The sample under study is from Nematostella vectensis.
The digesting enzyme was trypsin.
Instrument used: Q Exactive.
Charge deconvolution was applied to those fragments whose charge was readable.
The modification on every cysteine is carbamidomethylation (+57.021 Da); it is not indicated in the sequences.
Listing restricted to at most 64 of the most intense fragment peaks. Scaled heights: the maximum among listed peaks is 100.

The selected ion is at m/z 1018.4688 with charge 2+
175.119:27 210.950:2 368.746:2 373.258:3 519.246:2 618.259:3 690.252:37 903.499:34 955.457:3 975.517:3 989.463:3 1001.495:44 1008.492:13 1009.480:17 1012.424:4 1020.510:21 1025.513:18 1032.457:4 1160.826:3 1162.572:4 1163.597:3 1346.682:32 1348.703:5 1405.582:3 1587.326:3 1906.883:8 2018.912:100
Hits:
1. ERECDAIHPGYGFLSER - 0.90
Mods: only the fixed ones | Matched intensity: 35% | Observed mass: 2034.923 Da | Stretches of unproven order: R2-D5, A6-I7, P9-E16
Peak identities:
y1 175.12
y9 1025.51
y10 1162.57
y12 1346.68
y16 1906.88
b5 690.25
y9-NH3 1008.49